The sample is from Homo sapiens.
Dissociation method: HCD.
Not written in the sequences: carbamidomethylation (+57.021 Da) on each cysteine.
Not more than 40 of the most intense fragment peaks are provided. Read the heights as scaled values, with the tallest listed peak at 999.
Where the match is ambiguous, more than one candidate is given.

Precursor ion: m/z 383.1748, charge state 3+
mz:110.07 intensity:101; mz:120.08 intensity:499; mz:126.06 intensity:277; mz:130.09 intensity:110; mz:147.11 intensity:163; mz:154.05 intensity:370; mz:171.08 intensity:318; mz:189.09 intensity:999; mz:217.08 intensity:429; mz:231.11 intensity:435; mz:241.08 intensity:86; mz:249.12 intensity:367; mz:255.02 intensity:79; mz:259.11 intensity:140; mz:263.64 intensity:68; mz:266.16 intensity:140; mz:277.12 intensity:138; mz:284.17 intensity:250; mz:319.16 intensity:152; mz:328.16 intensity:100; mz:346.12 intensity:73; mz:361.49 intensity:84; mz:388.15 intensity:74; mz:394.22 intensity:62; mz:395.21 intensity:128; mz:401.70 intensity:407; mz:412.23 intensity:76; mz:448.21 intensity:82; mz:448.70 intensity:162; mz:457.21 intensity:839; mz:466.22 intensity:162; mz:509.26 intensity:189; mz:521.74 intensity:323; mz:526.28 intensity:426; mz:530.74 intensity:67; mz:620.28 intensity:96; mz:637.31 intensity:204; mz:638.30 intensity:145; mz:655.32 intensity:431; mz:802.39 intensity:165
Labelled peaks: y1 (147.11) | y2 (284.17) | y3 (412.23) | y4 (526.28) | y4^2+ (263.64) | y5 (655.32) | y5^2+ (328.16) | y6 (802.39) | y6^2+ (401.70) | y7^2+ (466.22) | y8^2+ (530.74) | b2 (217.08) | b3 (346.12) | y1-NH3 (130.09) | y2-H2O (266.16) | y3-H2O (394.22) | y3-NH3 (395.21) | y5-H2O (637.31) | y5-H2O^2+ (319.16) | y7-H2O^2+ (457.21) | y8-H2O^2+ (521.74) | a2 (189.09) | int. EF-CO (249.12) | int. EF (277.12) | immonium H (110.07) | immonium F (120.08)
Leading candidate: SEEFENQHK, firm, 99%
PTMs: none | Precursor mass error: +7.3 ppm | Stretches of unproven order: none